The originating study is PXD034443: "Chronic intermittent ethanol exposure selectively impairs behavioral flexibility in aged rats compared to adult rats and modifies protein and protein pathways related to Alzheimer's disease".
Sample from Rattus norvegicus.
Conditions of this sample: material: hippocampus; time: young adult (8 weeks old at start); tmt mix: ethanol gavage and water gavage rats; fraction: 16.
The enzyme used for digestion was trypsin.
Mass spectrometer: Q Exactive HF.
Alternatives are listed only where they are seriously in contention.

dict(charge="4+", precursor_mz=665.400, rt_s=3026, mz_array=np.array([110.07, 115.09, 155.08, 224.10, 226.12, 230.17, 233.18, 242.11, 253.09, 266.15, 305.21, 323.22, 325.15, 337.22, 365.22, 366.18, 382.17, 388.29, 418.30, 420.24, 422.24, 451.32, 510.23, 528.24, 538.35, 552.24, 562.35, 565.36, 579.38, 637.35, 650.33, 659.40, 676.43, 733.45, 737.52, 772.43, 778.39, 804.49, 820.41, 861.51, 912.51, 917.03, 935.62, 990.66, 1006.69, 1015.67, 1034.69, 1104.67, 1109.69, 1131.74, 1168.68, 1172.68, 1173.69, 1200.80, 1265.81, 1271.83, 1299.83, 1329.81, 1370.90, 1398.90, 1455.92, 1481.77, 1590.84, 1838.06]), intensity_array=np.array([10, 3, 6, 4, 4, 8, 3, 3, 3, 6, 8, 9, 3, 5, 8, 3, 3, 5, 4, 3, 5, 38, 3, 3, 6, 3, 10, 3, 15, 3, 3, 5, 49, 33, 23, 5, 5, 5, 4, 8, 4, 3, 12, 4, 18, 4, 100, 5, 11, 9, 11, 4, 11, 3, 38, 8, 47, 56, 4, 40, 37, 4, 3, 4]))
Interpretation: [+304.2071]-K[+304.2071]PTVPPAVGPSGTGAGPQK[+304.2071]
Assignment confidence: 99%
Alternative assignments: n/a
Elemental formula: C101[13C]21H203N25[15N]6O33
Theoretical neutral mass: 2657.5686 Da
Bond coverage: 13 of 18
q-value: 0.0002
Order taken from the database: P2-T3, P6-A7, P10-T13
Marked peaks: b4+ = 1034.69, y3+ = 676.43, b7+ = 1299.83, b8+ = 1398.90, y1+ = 451.32, b9+ = 1455.92, y4+ = 733.45, b1+ = 737.52, a4+ = 1006.69, y2+ = 579.38, b3+ = 935.62, y2-NH3+ = 562.35, b5+ = 1131.74, tag ion = 305.21, y6+ = 861.51, internal-VPPA = 365.22, a7+ = 1271.83, internal-GP = 155.08, internal-PPA = 266.15, y5+ = 804.49, internal-PPAVG = 422.24, y3-NH3+ = 659.40, a8+ = 1370.90, internal-GPS-H2O = 224.10, b14-NH3+ = 1838.06, internal-PQ = 226.12, internal-GPS = 242.11